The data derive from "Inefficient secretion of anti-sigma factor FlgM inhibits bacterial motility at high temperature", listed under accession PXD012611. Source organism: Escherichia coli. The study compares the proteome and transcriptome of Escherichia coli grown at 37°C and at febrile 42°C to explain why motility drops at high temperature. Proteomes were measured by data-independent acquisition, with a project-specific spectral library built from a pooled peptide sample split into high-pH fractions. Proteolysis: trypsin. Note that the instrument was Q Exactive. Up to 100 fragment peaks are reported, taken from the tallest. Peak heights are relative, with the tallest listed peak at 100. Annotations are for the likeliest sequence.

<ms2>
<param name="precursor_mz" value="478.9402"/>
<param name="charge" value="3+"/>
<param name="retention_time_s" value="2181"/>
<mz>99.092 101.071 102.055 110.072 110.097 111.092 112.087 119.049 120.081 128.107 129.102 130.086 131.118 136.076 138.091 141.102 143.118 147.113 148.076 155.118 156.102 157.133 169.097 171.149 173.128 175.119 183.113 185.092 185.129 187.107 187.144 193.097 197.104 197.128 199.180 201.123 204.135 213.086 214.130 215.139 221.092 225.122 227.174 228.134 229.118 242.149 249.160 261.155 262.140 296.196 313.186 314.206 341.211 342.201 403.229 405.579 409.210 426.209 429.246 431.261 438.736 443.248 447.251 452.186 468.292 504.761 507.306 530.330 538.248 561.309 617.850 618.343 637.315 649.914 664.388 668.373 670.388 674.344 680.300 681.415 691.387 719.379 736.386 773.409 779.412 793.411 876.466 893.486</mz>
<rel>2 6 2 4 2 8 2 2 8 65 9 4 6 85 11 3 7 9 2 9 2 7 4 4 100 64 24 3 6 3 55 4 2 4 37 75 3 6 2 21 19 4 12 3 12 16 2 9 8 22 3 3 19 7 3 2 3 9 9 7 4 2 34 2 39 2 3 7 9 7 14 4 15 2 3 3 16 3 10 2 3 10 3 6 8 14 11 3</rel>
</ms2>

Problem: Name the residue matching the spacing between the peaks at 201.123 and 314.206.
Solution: The step is 113.083; leucine or isoleucine (L/I) has residue mass 113.084 and matches it.

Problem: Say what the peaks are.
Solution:
* 175.119 = y1
* 468.292 = y4
* 681.415 = y6
* 341.211 = y6²⁺
* 893.486 = y8
* 447.251 = y8²⁺
* 504.761 = y9²⁺
* 561.309 = y10²⁺
* 617.850 = y11²⁺
* 668.373 = y12²⁺
* 201.123 = b2
* 314.206 = b3
* 664.388 = y6-NH3
* 779.412 = y7-NH3
* 876.466 = y8-NH3
* 438.736 = y8-NH3²⁺
* 183.113 = b2-H2O
* 296.196 = b3-H2O
* 736.386 = b7-H2O
* 793.411 = b8-H2O
* 173.128 = a2
* 185.092 = DP-CO internal
* 187.144 = TI-CO internal
* 197.128 = PV internal
* 199.180 = II-CO internal
* 213.086 = DP internal
* 214.130 = GR internal
* 215.139 = TI internal
* 227.174 = II internal
* 229.118 = ID internal
* 342.201 = IID internal
* 426.209 = PN[Deamidated]GR internal
* 443.248 = TIID internal
* 112.087 = immonium R-NH3

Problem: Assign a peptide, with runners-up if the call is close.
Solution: VTIIDPN[Deamidated]GRPPVR
How sure: firm